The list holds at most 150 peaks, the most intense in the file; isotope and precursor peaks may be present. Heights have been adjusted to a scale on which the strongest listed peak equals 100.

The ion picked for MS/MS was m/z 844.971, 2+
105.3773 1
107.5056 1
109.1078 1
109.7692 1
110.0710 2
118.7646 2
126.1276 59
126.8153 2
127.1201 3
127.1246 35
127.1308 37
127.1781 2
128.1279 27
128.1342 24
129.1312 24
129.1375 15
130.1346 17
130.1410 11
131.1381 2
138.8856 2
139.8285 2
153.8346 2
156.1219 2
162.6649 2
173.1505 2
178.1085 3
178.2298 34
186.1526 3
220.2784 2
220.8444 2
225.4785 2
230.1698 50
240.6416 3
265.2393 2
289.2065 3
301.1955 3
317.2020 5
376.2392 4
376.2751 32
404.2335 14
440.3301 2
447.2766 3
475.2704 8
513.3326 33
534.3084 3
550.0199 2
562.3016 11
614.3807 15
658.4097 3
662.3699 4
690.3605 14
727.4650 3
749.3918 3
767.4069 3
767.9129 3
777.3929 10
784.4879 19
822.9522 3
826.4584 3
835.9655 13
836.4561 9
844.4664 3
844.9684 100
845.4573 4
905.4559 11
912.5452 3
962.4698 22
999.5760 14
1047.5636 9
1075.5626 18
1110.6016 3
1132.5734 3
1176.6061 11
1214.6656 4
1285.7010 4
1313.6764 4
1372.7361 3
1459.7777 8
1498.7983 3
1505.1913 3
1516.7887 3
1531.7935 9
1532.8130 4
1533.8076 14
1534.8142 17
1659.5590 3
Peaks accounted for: 110.0710 = immonium H, 126.1276 = tag reporter, 127.1201 = tag reporter, 127.1246 = tag reporter, 127.1308 = tag reporter, 128.1279 = tag reporter, 128.1342 = tag reporter, 129.1312 = tag reporter, 129.1375 = tag reporter, 130.1346 = tag reporter, 130.1410 = tag reporter, 131.1381 = tag reporter, 230.1698 = cleaved tag, 289.2065 = a_1, 317.2020 = b_1, 376.2392 = a_2, 376.2751 = y_1, 404.2335 = b_2, 447.2766 = a_3, 475.2704 = b_3, 513.3326 = y_2, 534.3084 = a_4, 562.3016 = b_4, 614.3807 = y_3, 662.3699 = a_5, 690.3605 = b_5, 727.4650 = y_4, 777.3929 = b_6, 784.4879 = y_5, 835.9655 = p-H2O++, 836.4561 = p-NH3++, 844.9684 = p++, 905.4559 = b_7, 912.5452 = y_6, 962.4698 = b_8, 999.5760 = y_7, 1047.5636 = a_9, 1075.5626 = b_9, 1110.6016 = y_8-NH3, 1176.6061 = b_10, 1214.6656 = y_9, 1285.7010 = y_10, 1372.7361 = y_11
Putative peptide: [TMT6plex]-SSASQSQGLTHK[TMT6plex]
Chance of being right: 99%
PTMs: a TMT 6/10/11-plex tag on the N-terminus and a TMT 6/10/11-plex tag on K12
Formula: C65[13C]8H123N19[15N]2O24
Share of listed intensity explained: 80%
Measured neutral mass: 1687.927 Da
Residues the ladder does not order: none

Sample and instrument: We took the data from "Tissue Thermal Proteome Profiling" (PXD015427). Origin (species): Rattus norvegicus. The peptides come from proteins digested with trypsin. Spectra were acquired by HCD fragmentation; the instrument was Q Exactive.